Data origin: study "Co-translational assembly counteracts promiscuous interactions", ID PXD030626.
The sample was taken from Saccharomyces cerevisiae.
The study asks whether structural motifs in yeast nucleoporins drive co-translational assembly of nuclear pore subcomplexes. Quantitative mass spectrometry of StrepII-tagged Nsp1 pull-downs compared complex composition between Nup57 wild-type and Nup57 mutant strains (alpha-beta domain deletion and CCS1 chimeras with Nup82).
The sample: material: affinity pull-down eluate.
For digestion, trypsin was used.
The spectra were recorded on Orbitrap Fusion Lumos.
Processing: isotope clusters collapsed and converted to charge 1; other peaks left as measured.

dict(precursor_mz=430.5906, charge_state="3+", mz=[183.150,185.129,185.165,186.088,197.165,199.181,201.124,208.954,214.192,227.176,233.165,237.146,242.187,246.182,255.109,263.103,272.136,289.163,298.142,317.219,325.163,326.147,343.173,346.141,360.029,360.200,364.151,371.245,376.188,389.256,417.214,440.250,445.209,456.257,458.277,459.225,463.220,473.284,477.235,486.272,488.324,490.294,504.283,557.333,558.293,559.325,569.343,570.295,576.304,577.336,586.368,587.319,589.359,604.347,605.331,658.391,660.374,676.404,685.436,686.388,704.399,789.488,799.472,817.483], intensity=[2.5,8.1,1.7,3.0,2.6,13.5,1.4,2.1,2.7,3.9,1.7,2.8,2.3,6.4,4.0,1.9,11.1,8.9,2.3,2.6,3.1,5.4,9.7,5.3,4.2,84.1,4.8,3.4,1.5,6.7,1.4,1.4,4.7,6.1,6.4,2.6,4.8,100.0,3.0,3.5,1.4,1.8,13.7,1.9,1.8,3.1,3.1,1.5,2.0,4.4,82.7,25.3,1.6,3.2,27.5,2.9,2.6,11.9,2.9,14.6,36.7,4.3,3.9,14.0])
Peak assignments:
289.163 → y2 +NR
360.200 → y3 +A
473.284 → y4 +I
237.146 → y4(2+)
586.368 → y5 +L
685.436 → y6 +V
242.187 → b2 +KL
389.256 → b3 +F
504.283 → b4 +D
605.331 → b5 +T
704.399 → b6 +V
817.483 → b7 +L
272.136 → y2-17
343.173 → y3-17
456.257 → y4-17
569.343 → y5-17
371.245 → b3-18
486.272 → b4-18
587.319 → b5-18
686.388 → b6-18
799.472 → b7-18
214.192 → a2
577.336 → a5
676.404 → a6
789.488 → a7
185.129 → internal IA
186.088 → internal AN
199.181 → internal LI-28
201.124 → internal TV
227.176 → internal LI
263.103 → internal FD
346.141 → internal FDT-18
364.151 → internal FDT
376.188 → internal LFD
463.220 → internal FDTV
477.235 → internal LFDT
Peptide: KLFDTVLIANR
Estimated confidence: firm, 99%
Modified residues: none
Elemental formula: C59H100N16O16
Precursor error: -0.3 ppm
Backbone bonds with an ion: 8 of 10
Source protein: Urea amidolyase (DUR1,2, P32528)
Organism: Saccharomyces cerevisiae
Order not shown by the fragments: K1-L2, N10-R11